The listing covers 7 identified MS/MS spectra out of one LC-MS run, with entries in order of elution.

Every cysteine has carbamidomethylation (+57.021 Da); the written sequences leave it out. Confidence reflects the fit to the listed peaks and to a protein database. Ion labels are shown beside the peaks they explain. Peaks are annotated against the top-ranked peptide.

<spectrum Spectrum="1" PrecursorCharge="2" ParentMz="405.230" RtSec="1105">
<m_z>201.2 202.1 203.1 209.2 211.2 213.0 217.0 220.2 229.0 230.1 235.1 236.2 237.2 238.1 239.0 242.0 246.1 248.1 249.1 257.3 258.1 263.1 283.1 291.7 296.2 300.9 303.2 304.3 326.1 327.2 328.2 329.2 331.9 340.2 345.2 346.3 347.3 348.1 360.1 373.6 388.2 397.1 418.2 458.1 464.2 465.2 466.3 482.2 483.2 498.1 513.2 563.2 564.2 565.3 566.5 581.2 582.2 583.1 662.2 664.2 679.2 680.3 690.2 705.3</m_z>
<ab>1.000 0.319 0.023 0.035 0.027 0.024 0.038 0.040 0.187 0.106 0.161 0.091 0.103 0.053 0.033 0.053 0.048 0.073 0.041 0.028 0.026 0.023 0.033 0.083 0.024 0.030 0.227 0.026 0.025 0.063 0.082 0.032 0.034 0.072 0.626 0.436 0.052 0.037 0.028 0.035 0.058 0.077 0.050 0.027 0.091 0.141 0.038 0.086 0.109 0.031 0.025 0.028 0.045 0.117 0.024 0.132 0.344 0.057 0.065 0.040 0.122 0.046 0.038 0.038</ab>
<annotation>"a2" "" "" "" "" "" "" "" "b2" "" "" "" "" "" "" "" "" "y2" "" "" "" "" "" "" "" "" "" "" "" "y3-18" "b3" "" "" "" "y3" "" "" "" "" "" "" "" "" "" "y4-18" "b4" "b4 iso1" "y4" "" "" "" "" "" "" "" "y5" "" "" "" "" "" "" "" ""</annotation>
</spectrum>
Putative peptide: DIVHPTK
Reliability: 0.99
PTMs: none | Theoretical neutral mass: 808.4443 Da | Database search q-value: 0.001 | Protein match: Antilisterial bacteriocin subtilosin biosynthesis protein AlbA (albA, P71011) | Residues: 302-308 | Neutral mass: 808.445 Da | Order not shown by the fragments: D1-I2, T6-K7

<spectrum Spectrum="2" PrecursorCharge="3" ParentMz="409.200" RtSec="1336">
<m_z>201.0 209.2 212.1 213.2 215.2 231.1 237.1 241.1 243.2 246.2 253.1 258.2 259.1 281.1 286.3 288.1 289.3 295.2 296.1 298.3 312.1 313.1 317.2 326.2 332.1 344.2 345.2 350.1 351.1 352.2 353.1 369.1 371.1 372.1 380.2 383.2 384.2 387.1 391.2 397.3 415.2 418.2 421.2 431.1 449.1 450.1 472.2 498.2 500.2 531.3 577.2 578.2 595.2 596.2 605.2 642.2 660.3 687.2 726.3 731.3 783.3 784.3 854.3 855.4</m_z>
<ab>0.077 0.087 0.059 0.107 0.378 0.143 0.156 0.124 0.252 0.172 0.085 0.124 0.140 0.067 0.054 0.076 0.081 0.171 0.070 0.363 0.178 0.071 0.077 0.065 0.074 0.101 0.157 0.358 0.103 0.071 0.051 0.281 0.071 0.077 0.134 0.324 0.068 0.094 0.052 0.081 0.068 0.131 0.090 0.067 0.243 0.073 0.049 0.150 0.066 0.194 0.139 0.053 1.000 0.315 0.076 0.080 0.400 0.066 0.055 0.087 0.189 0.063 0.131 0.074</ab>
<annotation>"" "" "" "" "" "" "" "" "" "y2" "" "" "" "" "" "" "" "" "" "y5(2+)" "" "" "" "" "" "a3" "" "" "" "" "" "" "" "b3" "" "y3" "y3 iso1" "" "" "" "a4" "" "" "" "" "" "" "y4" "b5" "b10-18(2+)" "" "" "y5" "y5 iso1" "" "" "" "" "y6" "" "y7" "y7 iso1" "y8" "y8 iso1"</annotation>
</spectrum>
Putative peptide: IEEAGMPDHVK
Reliability: 0.99
PTMs: none | Theoretical neutral mass: 1224.5809 Da | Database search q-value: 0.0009 | Protein match: Lon protease 1 (lon1, P37945) | Residues: 256-266 | Neutral mass: 1224.578 Da | Order not shown by the fragments: I1-E3, V10-K11

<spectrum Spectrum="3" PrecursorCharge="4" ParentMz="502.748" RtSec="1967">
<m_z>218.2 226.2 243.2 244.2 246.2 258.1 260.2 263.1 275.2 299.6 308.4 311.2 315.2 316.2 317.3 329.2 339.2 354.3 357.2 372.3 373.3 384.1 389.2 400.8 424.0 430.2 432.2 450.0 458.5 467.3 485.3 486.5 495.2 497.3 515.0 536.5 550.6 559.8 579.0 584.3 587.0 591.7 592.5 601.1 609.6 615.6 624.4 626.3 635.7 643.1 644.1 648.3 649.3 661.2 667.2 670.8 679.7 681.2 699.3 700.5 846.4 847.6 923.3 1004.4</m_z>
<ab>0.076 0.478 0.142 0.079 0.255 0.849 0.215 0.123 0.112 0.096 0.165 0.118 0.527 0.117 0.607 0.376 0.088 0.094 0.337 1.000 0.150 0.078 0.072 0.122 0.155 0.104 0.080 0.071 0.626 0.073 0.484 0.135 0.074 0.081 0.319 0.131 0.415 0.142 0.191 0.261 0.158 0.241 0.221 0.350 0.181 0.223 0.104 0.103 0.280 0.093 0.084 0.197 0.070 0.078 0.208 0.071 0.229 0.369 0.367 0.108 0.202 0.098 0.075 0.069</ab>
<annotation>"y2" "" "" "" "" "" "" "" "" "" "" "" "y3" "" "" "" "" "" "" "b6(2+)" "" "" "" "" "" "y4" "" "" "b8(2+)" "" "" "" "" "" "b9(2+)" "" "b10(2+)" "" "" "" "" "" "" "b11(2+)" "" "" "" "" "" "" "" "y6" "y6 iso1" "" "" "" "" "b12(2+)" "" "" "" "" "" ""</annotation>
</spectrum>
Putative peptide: FADRRPGDIATCFADPAK
Reliability: 0.99
PTMs: only the fixed ones | Theoretical neutral mass: 2006.9632 Da | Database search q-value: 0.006 | Protein match: UDP-glucose 4-epimerase (galE, P55180) | Residues: 287-304 | Neutral mass: 2006.963 Da | Order not shown by the fragments: F1-P6, G7-D8, F13-A14, A17-K18

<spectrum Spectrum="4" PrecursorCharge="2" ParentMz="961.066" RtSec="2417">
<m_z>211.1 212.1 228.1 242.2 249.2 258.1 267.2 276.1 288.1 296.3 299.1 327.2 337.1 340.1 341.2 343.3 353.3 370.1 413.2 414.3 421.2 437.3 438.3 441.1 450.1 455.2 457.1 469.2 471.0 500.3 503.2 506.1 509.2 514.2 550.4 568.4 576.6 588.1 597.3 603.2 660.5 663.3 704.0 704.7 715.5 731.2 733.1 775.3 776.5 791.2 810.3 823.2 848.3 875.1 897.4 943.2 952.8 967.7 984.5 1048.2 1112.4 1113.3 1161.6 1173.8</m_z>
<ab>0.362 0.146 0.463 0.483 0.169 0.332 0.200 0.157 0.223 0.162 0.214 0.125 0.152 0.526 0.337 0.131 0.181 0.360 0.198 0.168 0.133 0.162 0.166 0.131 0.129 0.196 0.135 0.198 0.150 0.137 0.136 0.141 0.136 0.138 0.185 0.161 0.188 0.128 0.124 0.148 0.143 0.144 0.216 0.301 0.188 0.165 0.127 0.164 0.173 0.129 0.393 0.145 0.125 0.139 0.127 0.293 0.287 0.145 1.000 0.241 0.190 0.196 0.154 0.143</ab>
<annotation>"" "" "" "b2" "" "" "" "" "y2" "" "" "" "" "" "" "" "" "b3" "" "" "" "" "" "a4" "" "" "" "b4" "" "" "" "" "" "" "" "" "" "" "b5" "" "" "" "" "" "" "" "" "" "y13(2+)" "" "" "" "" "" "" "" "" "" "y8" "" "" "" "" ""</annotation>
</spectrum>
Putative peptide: LQQVQVLKPQLTQELR
Reliability: 0.90
PTMs: none | Theoretical neutral mass: 1920.1156 Da | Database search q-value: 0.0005 | Protein match: RNA polymerase sigma-54 factor (sigL, P24219) | Residues: 5-20 | Neutral mass: 1920.117 Da | Order not shown by the fragments: L1-Q2, V6-K8, P9-E14, L15-R16

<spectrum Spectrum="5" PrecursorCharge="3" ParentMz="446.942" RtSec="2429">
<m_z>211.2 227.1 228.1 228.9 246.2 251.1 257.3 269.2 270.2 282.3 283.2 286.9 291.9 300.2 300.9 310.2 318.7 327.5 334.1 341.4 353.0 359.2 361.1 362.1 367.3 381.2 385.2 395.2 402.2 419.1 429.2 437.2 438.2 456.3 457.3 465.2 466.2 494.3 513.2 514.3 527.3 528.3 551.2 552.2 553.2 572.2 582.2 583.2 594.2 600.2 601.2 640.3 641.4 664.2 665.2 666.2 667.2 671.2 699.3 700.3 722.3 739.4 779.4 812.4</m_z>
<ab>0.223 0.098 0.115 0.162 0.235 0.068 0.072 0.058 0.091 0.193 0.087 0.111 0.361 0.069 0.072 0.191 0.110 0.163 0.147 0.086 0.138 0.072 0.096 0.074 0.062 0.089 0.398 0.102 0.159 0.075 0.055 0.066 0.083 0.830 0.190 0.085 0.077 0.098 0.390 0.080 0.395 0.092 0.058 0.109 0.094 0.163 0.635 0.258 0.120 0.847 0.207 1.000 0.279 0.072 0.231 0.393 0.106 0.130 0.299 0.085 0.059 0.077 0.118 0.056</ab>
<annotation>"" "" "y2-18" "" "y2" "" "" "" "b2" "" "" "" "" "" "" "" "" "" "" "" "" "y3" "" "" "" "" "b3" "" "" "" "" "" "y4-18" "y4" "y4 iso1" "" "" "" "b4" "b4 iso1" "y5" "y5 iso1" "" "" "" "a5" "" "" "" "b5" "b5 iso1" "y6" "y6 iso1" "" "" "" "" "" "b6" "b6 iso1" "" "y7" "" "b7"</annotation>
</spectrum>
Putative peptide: RIDQSVLAPLVK
Reliability: 0.99
PTMs: none | Theoretical neutral mass: 1337.8031 Da | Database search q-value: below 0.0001 | Protein match: Inositol-1-monophosphatase (suhB, Q45499) | Residues: 168-179 | Neutral mass: 1337.804 Da | Order not shown by the fragments: R1-I2, V11-K12

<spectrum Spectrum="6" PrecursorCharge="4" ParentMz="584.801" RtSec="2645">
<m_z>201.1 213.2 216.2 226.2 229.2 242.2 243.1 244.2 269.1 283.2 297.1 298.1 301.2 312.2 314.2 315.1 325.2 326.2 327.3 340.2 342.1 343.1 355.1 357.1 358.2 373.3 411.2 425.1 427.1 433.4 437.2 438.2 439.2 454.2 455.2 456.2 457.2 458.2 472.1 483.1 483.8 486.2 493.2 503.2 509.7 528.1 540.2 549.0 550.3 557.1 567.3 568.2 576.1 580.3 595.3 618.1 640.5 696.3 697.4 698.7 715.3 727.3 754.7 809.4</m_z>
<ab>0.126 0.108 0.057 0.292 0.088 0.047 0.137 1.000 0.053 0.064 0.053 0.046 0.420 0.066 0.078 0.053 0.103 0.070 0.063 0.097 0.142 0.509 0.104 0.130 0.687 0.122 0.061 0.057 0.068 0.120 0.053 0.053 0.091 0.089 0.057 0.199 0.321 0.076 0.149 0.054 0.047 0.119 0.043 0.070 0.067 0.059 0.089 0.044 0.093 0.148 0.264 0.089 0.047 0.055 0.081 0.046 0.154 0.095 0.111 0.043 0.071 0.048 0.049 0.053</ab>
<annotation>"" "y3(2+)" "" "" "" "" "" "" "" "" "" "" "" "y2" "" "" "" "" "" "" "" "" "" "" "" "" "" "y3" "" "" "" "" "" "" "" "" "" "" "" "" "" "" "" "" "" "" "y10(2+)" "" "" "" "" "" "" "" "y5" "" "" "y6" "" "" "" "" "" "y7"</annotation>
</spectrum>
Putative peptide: KGHM(ox)EFEEVGPGNVLTGLIHR
Reliability: 0.90
PTMs: oxidation on M4 | Theoretical neutral mass: 2335.1743 Da | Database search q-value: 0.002 | Protein match: Polyketide biosynthesis malonyl CoA-acyl carrier protein transacylase PksC (pksC, O34825) | Residues: 258-278 | Neutral mass: 2335.175 Da | Order not shown by the fragments: K1-P11, G12-V14, G17-L18, H20-R21

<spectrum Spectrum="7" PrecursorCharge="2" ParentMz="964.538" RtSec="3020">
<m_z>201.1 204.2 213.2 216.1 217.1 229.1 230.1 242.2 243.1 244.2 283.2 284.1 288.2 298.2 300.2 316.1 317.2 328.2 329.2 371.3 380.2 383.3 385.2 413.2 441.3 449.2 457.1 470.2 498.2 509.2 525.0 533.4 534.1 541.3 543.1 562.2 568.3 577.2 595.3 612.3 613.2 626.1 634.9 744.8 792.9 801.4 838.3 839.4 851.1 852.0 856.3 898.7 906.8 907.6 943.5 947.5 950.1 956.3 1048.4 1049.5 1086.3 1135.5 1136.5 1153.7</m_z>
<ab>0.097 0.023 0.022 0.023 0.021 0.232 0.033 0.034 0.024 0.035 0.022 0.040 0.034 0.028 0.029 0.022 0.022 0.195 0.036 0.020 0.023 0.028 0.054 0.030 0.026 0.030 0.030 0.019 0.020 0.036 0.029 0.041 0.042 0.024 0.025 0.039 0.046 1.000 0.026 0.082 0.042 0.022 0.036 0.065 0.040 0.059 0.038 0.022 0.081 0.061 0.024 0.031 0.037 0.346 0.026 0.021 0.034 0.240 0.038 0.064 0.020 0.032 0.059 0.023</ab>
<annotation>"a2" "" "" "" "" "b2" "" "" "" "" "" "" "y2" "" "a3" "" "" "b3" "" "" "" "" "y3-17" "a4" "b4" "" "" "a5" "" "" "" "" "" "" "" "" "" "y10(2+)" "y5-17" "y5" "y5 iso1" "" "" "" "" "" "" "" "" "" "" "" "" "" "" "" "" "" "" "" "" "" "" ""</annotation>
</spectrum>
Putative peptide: DLVIGYDSPLSRPLNLR
Reliability: 0.99
PTMs: none | Theoretical neutral mass: 1927.0527 Da | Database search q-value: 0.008 | Protein match: Uncharacterized ABC transporter ATP-binding protein YfmM (yfmM, O34512) | Residues: 330-346 | Neutral mass: 1927.061 Da | Order not shown by the fragments: D1-L2, G5-D7, S8-R12, P13-N15, L16-R17

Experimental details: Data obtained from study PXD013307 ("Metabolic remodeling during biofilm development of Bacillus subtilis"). Species: Bacillus subtilis subsp. subtilis NCIB 3610 = ATCC 6051 = DSM 10. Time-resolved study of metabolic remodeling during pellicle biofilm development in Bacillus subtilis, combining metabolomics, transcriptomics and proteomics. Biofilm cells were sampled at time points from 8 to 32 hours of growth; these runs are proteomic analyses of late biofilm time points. Recorded for this sample: strain: NCIB 3610; material: pellicle biofilm cells; time: 28 h. Protein cleavage by trypsin. Fragment ions were generated by HCD. Fragments were measured at unit resolution, so match them within 0.5 m/z.